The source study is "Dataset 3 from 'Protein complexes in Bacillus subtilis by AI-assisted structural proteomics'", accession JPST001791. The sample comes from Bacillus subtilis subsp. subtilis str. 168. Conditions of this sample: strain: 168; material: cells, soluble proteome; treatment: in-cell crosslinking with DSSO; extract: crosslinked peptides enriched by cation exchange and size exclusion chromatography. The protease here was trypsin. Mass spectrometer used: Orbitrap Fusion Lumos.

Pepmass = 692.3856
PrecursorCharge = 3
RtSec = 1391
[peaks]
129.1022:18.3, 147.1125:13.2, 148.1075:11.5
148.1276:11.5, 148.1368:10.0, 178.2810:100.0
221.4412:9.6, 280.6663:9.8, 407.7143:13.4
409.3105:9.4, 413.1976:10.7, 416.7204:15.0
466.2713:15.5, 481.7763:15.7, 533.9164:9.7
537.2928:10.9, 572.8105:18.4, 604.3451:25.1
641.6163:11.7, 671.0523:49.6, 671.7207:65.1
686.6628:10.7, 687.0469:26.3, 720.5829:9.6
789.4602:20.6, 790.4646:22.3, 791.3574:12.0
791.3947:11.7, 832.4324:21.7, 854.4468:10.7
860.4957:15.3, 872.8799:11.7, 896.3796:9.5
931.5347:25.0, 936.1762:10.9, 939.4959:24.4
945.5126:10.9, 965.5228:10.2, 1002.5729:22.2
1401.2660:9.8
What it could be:
* TRIINSM[+15.9949]LQAAAGKPVNFK: 90%
Monoisotopic mass: 2074.1357 Da
Mass error: -0.4 ppm
Bonds covered: 8 of 18
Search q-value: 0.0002
Neutral mass: 2074.135 Da
Ions assigned:
671.0523,precursor-CH4SO^3+
604.3451,y5
931.5347,y9
1002.5729,y10
832.4324,b7
789.4602,y7
572.8105,b10^2+
129.1022,y1-H2O
466.2713,y9^2+
860.4957,y8
416.7204,b7^2+
407.7143,b7-H2O^2+
147.1125,y1
945.5126,b8
537.2928,b9^2+